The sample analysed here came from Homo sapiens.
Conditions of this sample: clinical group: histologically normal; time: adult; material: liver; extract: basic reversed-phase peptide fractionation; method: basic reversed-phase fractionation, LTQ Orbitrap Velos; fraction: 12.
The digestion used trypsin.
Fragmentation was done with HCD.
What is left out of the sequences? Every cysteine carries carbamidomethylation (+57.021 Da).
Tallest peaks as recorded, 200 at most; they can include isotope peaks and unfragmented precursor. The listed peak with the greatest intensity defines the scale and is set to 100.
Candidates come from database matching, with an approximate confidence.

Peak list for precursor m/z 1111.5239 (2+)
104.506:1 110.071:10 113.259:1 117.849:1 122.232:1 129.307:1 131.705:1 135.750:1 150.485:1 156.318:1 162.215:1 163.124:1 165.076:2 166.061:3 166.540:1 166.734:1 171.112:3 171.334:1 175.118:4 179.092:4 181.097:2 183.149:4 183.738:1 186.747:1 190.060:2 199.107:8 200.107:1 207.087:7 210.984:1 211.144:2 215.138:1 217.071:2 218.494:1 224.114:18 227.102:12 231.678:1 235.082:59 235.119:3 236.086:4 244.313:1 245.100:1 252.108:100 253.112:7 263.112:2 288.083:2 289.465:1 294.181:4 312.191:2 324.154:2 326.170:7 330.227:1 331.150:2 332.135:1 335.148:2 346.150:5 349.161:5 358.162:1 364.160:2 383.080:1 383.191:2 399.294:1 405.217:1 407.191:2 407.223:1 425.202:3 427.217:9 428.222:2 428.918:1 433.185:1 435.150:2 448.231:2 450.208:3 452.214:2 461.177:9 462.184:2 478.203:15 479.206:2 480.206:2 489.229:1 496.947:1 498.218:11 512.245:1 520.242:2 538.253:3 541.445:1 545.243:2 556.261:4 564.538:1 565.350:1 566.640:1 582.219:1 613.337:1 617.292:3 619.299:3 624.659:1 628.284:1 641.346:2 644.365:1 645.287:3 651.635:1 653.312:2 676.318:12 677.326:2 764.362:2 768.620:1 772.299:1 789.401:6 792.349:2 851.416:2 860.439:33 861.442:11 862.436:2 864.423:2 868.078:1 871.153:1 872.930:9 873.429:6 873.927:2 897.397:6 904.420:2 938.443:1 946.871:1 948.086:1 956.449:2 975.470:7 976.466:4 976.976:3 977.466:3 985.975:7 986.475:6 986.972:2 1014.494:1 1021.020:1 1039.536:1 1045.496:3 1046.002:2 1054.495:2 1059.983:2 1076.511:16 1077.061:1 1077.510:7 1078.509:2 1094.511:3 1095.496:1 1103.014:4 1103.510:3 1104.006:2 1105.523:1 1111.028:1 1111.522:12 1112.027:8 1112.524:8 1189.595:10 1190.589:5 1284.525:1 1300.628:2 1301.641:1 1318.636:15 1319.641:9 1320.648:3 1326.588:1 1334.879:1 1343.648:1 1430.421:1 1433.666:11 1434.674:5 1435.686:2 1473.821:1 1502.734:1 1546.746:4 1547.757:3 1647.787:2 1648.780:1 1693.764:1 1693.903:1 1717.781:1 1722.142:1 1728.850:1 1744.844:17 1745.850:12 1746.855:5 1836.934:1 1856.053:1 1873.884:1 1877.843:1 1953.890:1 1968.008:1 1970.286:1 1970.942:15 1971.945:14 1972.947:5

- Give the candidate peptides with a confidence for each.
  NHPEPTLDQ(deam)LTDALGGNLCR (confidence 0.99)

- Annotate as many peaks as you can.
    110.071 imm H
  171.112 internal-LG
  175.118 y1+
  181.097 internal-PT-H2O
  199.107 internal-PT
  215.138 internal-TL
  224.114 a2+
  227.102 internal-PE
  235.082 b2-NH3+
  235.119 internal-HP
  236.086 b2-NH3+ iso1
  252.108 b2+
  253.112 b2+ iso1
  294.181 internal-PTL-H2O
  312.191 internal-PTL
  324.154 internal-PEP
  331.150 b3-H2O+
  332.135 b3-NH3+
  335.148 y2+
  346.150 internal-HPE-H2O
  349.161 b3+
  358.162 internal-LDQ(deam)
  364.160 internal-HPE
  425.202 internal-PEPT
  427.217 internal-PTLD
  428.222 internal-PTLD iso1
  448.231 y3+
  450.208 a4+
  461.177 b4-NH3+
  462.184 b4-NH3+ iso1
  478.203 b4+
  479.206 b4+ iso1
  545.243 y4-NH3+
  556.261 internal-PTLDQ(deam)
  619.299 y5+
  653.312 internal-PEPTLD
  676.318 y6+
  677.326 y6+ iso1
  860.439 y8+
  861.442 y8+ iso1
  864.423 y16-NH3++
  872.930 y16++
  873.429 y16++ iso1
  873.927 y16++ iso2
  904.420 b8+
  975.470 y9+
  976.466 y9+ iso1
  977.466 y9+ iso2
  985.975 y18++
  986.475 y18++ iso1
  986.972 y18++ iso2
  1045.496 y19-H2O++
  1046.002 y19-H2O++ iso1
  1054.495 y19++
  1076.511 y10+
  1077.510 y10+ iso1
  1078.509 y10+ iso2
  1103.014 parent-NH3++
  1103.510 parent-NH3++ iso1
  1104.006 parent-NH3++ iso2
  1111.522 parent++
  1112.027 parent++ iso1
  1112.524 parent++ iso2
  1189.595 y11+
  1190.589 y11+ iso1
  1300.628 y12-H2O+
  1301.641 y12-H2O+ iso1
  1318.636 y12+
  1319.641 y12+ iso1
  1320.648 y12+ iso2
  1433.666 b13+
  1434.674 b13+ iso1
  1435.686 b13+ iso2
  1546.746 b14+
  1547.757 b14+ iso1
  1647.787 y15+
  1648.780 y15+ iso1
  1744.844 y16+
  1745.850 y16+ iso1
  1746.855 y16+ iso2
  1873.884 y17+
  1953.890 y18-NH3+
  1970.942 y18+
  1971.945 y18+ iso1
  1972.947 y18+ iso2

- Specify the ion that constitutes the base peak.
  m/z: 252.108 | Ion: b2+ | Description: the first 2 residues (NH), charge 1+

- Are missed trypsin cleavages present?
  The peptide contains none.

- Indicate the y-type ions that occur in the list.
  y1, y2, y3, y5, y6, y8, y9, y10, y11, y12, y15, y16, y17, y18 and y19.